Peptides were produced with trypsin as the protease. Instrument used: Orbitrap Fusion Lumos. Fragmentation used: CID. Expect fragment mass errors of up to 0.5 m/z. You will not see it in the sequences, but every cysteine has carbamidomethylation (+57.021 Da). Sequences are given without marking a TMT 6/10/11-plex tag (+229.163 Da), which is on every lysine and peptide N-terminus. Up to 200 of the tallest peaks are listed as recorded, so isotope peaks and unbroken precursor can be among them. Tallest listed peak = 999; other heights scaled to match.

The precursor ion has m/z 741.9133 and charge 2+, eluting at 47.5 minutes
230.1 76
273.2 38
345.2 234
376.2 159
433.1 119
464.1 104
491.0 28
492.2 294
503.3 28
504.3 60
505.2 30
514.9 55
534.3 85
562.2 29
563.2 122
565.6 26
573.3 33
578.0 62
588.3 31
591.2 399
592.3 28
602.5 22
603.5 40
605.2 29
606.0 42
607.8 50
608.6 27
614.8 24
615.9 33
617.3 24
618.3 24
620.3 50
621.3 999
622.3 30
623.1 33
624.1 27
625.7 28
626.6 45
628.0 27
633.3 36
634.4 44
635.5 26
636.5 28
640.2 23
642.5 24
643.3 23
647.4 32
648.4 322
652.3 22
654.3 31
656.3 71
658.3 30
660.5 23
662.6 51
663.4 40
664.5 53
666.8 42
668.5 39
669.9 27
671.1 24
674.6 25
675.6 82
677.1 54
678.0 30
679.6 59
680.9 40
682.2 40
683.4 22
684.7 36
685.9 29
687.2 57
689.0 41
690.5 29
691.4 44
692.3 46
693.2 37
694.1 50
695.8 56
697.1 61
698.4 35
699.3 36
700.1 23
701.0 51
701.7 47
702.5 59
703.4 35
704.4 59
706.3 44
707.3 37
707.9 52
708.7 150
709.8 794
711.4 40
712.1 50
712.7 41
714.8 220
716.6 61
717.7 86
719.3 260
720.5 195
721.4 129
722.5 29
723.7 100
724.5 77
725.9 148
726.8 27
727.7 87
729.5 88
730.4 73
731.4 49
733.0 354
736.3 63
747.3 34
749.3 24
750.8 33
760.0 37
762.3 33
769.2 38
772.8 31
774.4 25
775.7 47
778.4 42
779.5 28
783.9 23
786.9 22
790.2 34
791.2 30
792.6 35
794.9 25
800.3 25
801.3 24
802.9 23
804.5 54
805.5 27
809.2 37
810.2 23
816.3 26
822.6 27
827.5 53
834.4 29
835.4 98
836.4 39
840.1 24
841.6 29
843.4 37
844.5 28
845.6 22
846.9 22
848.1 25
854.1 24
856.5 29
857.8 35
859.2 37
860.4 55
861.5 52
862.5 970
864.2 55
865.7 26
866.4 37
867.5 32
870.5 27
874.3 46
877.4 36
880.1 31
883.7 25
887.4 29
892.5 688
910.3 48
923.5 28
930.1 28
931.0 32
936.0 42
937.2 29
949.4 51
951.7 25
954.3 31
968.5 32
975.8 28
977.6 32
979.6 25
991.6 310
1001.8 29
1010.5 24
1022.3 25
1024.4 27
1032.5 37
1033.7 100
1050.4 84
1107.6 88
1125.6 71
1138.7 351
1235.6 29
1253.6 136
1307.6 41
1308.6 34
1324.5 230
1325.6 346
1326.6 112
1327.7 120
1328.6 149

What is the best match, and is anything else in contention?
DFVGVDSTGK (high)

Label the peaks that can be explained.
621.3 = y4, 862.5 = b6, 892.5 = y7, 591.2 = b3, 733.0 = precursor-H2O 2+, 1138.7 = y9, 648.4 = b4, 991.6 = y8, 492.2 = b2, 719.3 = y5-NH3 or a5, 345.2 = b1, 376.2 = y1, 563.2 = a3, 433.1 = y2, 464.1 = a2, 835.4 = y6, 729.5 = b5-H2O, 1107.6 = b9, 534.3 = y3, 1050.4 = b8, 949.4 = b7, 836.4 = y6 13C, 747.3 = b5, 573.3 = b3-H2O, 622.3 = y4 13C, 592.3 = b3 13C

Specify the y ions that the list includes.
y1, y2, y3, y4, y6, y7, y8 and y9.

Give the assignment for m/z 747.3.
You are looking at b5 at m/z 747.3, which corresponds to the first 5 residues (DFVGV), charge 1+.